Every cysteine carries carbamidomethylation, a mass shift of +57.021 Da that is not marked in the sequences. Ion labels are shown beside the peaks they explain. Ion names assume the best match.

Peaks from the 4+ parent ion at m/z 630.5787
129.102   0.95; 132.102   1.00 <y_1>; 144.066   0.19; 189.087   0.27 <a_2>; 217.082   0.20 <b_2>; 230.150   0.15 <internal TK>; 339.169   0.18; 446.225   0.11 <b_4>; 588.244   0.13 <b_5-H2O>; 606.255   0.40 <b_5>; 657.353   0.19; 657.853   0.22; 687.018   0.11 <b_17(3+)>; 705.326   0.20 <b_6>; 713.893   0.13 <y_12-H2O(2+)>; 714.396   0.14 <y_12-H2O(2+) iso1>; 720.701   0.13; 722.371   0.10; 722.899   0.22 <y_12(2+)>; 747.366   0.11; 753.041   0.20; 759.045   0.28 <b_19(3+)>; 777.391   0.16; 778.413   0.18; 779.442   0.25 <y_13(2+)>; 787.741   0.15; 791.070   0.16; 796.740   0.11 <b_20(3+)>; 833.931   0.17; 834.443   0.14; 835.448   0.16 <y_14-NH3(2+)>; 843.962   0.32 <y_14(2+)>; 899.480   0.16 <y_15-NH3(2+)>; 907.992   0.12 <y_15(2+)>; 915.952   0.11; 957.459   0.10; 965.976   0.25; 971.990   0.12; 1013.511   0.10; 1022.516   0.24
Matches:
1) DTKTCVQEITAHRKKFDESIL, 0.99
Mods: only the fixed ones
Molecular formula: C108H179N31O36S
Monoisotopic mass: 2518.2850 Da
Matched intensity: 52%
Bonds covered: 10 of 20
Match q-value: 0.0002
Protein: Striatin-3 (LOC113497250, A0A7E5VW16)
Measured neutral mass: 2518.286 Da
Residues the ladder does not order: D1-T2, K3-T4, T10-D17, E18-S19

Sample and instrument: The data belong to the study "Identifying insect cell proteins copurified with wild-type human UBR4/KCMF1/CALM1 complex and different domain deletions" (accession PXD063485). The biological source of the sample is Trichoplusia ni. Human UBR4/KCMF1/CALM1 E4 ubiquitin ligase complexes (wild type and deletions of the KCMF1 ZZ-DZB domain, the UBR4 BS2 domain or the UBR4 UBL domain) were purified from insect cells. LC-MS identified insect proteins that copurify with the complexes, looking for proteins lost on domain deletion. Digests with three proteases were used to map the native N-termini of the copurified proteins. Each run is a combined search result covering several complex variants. Conditions of this sample: strain: High Five cells; material: purified recombinant human UBR4/KCMF1/CALM1 complex with copurified insect proteins; extract: HisTrap affinity and size-exclusion purification. Digested with Asp-N. The fragmentation method was HCD, and the measurements were made on Orbitrap Exploris 480.